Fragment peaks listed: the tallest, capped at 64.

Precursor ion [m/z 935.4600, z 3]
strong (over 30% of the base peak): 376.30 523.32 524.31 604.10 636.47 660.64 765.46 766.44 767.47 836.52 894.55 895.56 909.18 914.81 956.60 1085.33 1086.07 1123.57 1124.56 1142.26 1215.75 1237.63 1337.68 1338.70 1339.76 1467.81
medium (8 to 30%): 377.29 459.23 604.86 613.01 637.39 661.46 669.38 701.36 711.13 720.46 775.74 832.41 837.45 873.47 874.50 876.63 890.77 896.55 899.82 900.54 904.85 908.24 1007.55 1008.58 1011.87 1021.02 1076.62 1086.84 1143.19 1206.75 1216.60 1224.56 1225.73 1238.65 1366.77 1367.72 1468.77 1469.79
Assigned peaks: {"y1 +K(+229.16)": 376.30, "y2 +M(+15.99)": 523.32, "y3 +L": 636.47, "y5 +EE": 894.55, "y6 +I": 1007.55, "y8 +DD": 1237.63, "y9 +E": 1366.77, "y10 +T": 1467.81, "b5": 836.52, "b8 +TGE": 1123.57, "b9 +T": 1224.56, "b9^2+": 613.01, "b10 +I": 1337.68, "b10^2+": 669.38, "b14^2+": 899.82, "b17^2+ +IEE": 1085.33, "b10-H2O^2+": 660.64, "b11-H2O^2+": 711.13, "y4 or b4": 765.46, "y1 M+1": 377.29, "b5 M+1": 837.45, "y5 M+1": 895.56, "b8 M+1": 1124.56, "b9 M+1": 1225.73, "y8 M+1": 1238.65, "y9 M+1": 1367.72, "y10 M+1": 1468.77}
Matches: {"(+229.16)-MM(+31.99)LQATGETITEDDIEELM(+15.99)K(+229.16)": "60%", "(+229.16)-M(+31.99)MLQATGETITEDDIEELM(+15.99)K(+229.16)": "30%"}
Protein: Troponin C, slow skeletal and cardiac muscles (Tnnc1, P19123) | Position in protein: 119-138 | Taxon: Mus musculus | Neutral mass: 2803.358 Da

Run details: Sample from Mus musculus. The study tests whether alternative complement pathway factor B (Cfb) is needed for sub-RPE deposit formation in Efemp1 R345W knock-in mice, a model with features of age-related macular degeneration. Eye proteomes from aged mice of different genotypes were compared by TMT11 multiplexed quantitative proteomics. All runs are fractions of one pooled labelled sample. Proteolysis: trypsin. Data were collected with CID fragmentation on Orbitrap Fusion Lumos. Fragments were measured at unit resolution, so match them within 0.5 m/z.